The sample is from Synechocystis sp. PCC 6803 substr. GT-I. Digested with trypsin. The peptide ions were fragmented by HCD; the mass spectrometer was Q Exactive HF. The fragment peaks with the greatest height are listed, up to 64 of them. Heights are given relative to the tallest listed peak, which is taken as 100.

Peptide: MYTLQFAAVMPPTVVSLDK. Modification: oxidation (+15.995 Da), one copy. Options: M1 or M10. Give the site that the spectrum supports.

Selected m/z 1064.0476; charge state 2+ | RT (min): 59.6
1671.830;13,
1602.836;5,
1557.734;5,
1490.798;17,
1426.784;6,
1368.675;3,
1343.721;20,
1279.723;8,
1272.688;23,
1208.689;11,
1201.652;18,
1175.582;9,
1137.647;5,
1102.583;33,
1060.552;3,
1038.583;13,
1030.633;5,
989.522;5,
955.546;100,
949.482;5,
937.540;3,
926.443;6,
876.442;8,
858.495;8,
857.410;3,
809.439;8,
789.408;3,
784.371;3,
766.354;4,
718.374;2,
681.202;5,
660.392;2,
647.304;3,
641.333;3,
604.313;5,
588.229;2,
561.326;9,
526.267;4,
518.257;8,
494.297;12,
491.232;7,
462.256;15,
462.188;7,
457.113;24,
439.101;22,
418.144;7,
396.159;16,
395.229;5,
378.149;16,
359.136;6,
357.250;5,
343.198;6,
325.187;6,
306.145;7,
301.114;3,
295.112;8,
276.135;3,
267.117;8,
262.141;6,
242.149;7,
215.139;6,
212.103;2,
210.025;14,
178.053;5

With the modification on M10 there is a fit to y10 at 1102.583, y12 at 1272.688 and y13 at 1343.721; with it on M1 there is not. The position is M10, as in MYTLQFAAVM(ox)PPTVVSLDK.

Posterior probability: 99%
Identified fragments: 955.546 (y9) | 1102.583 (y10) | 1272.688 (y12) | 1343.721 (y13) | 1201.652 (y11) | 1490.798 (y14) | 396.159 (b3) | 378.149 (b3-H2O) | 462.256 (y4) | 1038.583 (y10-CH4SO) | 494.297 (internal-PPTVV) | 1208.689 (y12-CH4SO) | 561.326 (y5) | 1279.723 (y13-CH4SO) | 295.112 (b2) | 267.117 (a2) | 858.495 (y8) | 491.232 (b4-H2O) | 242.149 (internal-LQ) | 343.198 (internal-TLQ) | 215.139 (internal-TL) | 262.141 (y2) | 926.443 (b8) | 325.187 (internal-TLQ-H2O) | 395.229 (internal-PPTV) | 1137.647 (y11-CH4SO) | 989.522 (y18-H2O++) | 766.354 (b6-H2O) | 937.540 (y9-H2O) | 276.135 (internal-QF) | 784.371 (b6) | 660.392 (y6)